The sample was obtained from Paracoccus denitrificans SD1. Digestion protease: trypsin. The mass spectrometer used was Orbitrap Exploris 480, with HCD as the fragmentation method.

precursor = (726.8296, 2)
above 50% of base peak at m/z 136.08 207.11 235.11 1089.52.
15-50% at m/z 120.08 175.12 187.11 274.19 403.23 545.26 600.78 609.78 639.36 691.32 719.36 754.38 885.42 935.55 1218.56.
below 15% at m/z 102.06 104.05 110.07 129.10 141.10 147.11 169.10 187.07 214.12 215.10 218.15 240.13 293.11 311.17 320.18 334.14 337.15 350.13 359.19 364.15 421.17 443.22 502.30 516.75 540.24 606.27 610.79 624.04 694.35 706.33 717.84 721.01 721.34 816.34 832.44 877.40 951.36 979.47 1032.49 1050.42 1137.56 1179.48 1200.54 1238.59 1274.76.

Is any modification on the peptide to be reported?
The answer is no.

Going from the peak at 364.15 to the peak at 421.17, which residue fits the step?
The gap is 57.02, which matches glycine (G), residue mass 57.02.

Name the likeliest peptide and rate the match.
AYEGFMDHVEVR
Conf.: 99%

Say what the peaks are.
102.06: immonium E | 104.05: immonium M | 110.07: immonium H | 120.08: immonium F | 136.08: immonium Y | 175.12: y_1 | 187.07: int EG | 207.11: a_2 | 235.11: b_2 | 274.19: y_2 | 293.11: int YE | 334.14: int EGF | 350.13: int YEG | 364.15: b_3 | 403.23: y_3 | 421.17: b_4 | 443.22: y_7 2+ | 502.30: y_4 | 516.75: y_8 2+ | 545.26: y_9 2+ | 600.78: y_10-H2O 2+ | 609.78: y_10 2+ | 639.36: y_5 | 691.32: y_11 2+ | 717.84: precursor-H2O 2+ | 754.38: y_6 | 885.42: y_7 | 951.36: b_8 | 1032.49: y_8 | 1050.42: b_9 | 1089.52: y_9 | 1179.48: b_10 | 1200.54: y_10-H2O | 1218.56: y_10

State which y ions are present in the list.
y1, y2, y3, y4, y5, y6, y7, y8, y9, y10 and y11.

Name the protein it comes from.
Methionine--tRNA ligase (metG, A1B3P3), residues 444 to 455.